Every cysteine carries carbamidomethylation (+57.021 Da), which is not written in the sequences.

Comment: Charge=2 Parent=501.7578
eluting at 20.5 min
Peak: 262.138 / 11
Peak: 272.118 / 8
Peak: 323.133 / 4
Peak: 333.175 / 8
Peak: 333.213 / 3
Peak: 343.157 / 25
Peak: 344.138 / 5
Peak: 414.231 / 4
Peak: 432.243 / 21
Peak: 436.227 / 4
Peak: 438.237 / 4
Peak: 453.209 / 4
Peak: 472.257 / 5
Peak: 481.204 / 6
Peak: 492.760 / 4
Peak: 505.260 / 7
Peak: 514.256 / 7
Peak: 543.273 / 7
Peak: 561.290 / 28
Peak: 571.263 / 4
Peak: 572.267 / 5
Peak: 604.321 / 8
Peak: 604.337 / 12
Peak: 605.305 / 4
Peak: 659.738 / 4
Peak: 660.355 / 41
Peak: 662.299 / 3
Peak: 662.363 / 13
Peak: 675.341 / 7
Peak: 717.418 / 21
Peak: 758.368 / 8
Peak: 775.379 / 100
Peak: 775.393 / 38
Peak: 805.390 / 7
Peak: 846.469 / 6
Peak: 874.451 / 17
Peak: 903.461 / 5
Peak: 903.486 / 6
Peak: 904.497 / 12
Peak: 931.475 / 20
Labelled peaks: 262.14 y2 +DK, 333.18 y3 +A, 432.24 y4 +V, 561.29 y5 +E, 660.36 y6 +V, 775.38 y7 +D, 874.45 y8 +V, 931.48 y9 +G, 343.16 b4, 571.26 b6 +VE, 414.23 y4-18, 543.27 y5-18, 758.37 y7-17, 492.76 precursor-18^2+
Interpretation: AGVDVEVADK
Posterior probability: 99%
Alternatives: n/a
Mods: none; Molecular formula: C42H71N11O17; Calculated mass: 1001.5029 Da; Error: -1.9 ppm; Explained intensity: 59%; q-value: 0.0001; Taxon: Caulobacter vibrioides; Precursor neutral mass: 1001.501 Da; Stretches of unproven order: D9-K10

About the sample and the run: The sample is from Caulobacter vibrioides NA1000. Recorded for this sample: strain: NA1000; medium: PYE. Digest: trypsin. Acquisition instrument: timsTOF Pro.